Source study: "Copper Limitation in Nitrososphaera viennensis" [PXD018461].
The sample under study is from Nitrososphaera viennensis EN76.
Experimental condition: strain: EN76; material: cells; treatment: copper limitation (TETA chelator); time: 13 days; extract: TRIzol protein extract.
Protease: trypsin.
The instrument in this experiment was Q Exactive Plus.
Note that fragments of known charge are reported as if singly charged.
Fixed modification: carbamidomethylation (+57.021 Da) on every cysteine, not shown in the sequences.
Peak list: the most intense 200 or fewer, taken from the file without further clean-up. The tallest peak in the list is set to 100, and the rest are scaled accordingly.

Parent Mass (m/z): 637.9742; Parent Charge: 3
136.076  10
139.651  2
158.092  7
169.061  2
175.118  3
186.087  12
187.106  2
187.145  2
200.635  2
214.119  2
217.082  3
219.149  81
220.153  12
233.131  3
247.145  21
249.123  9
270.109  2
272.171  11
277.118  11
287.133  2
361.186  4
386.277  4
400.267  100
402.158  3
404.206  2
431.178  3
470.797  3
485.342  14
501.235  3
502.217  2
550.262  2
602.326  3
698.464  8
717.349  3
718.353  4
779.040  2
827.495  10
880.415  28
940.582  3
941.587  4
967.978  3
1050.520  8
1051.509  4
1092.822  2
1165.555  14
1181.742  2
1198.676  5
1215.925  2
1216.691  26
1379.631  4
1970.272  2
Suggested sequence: FVNATDVDGIYDSDPRK
Conf.: 99%
Error: -0.1 ppm | Explained intensity: 68% | Bonds covered: 9 of 16 | Source protein: Uridylate kinase (pyrH, A0A060HNM3) | Protein positions: 141-157 | Residues whose order the peaks leave open: F1-V2, A4-T5, D6-V7, G9-I10, S13-D14, P15-K17
Matched peaks:
y3+ +PRK	400.267
y3++	200.635
y5+ +SD	602.326
y6+ +D	717.349
y7+ +Y	880.415
y9+ +GI	1050.520
y10+ +D	1165.555
y12+ +DV	1379.631
b2+ +FV	247.145
b3+ +N	361.186
a2+	219.149
internal NA-CO	158.092
internal NA	186.087
internal VN	214.119
internal TD	217.082
internal NAT	287.133
internal NATD	402.158
internal TDVD	431.178
imm(Y)	136.076
a2+ isotope	220.153